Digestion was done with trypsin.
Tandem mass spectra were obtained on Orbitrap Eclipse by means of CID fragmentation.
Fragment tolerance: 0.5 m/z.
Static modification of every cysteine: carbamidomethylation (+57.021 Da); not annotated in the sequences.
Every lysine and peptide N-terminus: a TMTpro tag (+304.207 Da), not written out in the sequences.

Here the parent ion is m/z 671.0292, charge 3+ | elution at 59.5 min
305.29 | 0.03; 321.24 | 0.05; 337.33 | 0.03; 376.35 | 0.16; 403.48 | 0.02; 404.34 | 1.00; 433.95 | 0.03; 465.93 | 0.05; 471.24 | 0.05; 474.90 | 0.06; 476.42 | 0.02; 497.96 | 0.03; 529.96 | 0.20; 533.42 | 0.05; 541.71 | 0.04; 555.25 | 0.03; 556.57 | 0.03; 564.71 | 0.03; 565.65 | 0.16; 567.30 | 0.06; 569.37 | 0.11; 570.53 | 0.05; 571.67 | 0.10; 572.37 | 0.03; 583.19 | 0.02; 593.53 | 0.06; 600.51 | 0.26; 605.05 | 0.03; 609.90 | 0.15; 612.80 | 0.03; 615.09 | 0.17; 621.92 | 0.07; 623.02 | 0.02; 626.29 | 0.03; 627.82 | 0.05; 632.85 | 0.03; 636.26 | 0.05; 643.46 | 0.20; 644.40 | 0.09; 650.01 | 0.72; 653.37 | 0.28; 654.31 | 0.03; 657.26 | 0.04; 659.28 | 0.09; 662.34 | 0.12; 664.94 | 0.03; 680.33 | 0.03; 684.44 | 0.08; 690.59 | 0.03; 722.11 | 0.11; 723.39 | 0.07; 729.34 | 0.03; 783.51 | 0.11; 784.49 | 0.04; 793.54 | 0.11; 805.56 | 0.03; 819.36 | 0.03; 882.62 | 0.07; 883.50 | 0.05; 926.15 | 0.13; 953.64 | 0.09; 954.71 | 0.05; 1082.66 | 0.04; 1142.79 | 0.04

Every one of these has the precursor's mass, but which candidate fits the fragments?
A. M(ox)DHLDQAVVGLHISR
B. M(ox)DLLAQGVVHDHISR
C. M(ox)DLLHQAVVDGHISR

Answer C: M(ox)DLLHQAVVDGHISR. Matches (b and y ions) = 6 for A, 7 for B and 17 for C.

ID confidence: very strong, 99%
Identified fragments: 529.96 b6 2+, 565.65 b7 2+, 567.30 b2, 569.37 y5, 570.53 y5 13C, 609.90 y11 2+, 615.09 b8 2+, 662.34 b3-H2O, 684.44 y6, 722.11 b10 2+, 783.51 y7, 784.49 y7 13C, 793.54 b4, 882.62 y8, 953.64 y9, 954.71 y9 13C